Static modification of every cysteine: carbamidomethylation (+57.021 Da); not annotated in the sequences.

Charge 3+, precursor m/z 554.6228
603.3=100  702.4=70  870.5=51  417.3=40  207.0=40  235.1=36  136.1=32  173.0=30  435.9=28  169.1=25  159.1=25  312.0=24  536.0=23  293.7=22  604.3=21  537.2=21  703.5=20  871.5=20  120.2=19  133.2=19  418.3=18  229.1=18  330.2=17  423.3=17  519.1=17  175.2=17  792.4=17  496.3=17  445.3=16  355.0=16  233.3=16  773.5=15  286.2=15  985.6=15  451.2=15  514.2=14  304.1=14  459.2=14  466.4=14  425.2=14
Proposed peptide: AYIDTLDPAVWLER [99%]
Mods: none; Elemental formula: C77H116N18O23; Monoisotopic mass: 1660.8461 Da; Explained intensity: 62%; Backbone bonds with an ion: 9 of 13; Order not fixed by the main ion series: A1-Y2, I3-L6
Peak labels:
136.1 → Y immonium
159.1 → W immonium
175.2 → y1
207.0 → a2
235.1 → b2
286.2 → y2-H2O
304.1 → y2
330.2 → b3-H2O
417.3 → y3
435.9 → y7^2
445.3 → b8^2 or b4-H2O
603.3 → y4
604.3 → y4 isotope
702.4 → y5
703.5 → y5 isotope
773.5 → y6
792.4 → b7
870.5 → y7
871.5 → y7 isotope
985.6 → y8

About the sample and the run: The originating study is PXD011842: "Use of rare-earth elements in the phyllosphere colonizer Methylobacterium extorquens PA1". The sample was obtained from Methylorubrum extorquens PA1. The enzyme used for digestion was trypsin. Instrument = Orbitrap Fusion; fragmentation = HCD. The fragment scans are low resolution (about ±0.5 m/z).